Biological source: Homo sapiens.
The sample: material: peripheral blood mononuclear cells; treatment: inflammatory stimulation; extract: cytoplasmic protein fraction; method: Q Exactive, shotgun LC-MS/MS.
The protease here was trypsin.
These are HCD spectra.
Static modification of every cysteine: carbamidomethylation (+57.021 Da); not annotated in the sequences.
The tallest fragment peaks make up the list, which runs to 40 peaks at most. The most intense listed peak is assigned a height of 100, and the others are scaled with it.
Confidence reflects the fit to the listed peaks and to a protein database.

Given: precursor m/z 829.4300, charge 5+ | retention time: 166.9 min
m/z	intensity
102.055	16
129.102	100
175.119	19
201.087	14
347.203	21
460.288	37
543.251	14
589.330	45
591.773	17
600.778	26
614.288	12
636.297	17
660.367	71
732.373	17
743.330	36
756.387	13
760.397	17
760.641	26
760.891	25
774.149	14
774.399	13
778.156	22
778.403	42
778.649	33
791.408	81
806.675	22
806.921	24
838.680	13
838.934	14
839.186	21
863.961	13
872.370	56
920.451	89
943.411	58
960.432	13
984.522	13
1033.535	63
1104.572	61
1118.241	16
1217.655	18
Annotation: 175.119: y1 +R; 347.203: y3 +TA; 460.288: y4 +L; 589.330: y5 +E; 660.367: y6 +A; 791.408: y7 +M; 920.451: y8 +E; 1033.535: y9 +L; 1104.572: y10 +A; 1217.655: y11 +L; 543.251: b4; 614.288: b5 +A; 743.330: b6 +E; 872.370: b7 +E; 943.411: b8 +A; 600.778: b10(2+) +KE; 636.297: b11(2+) +A; 591.773: b10-H2O(2+); 102.055: a1; 201.087: int EA
Interpretation: ERQEAEEAKEALLQASRDQKKTQEQLALEMAELTAR isolated at M+1 (fairly high)
Calculated mass: 4141.1073 Da
Explained intensity: 62%
Bonds covered: 17 of 35
Protein: Moesin (MSN, P26038)
Residues: 392-427
Species: Homo sapiens
Order not shown by the fragments: E1-E4, K9-E10, L12-Q25, T34-A35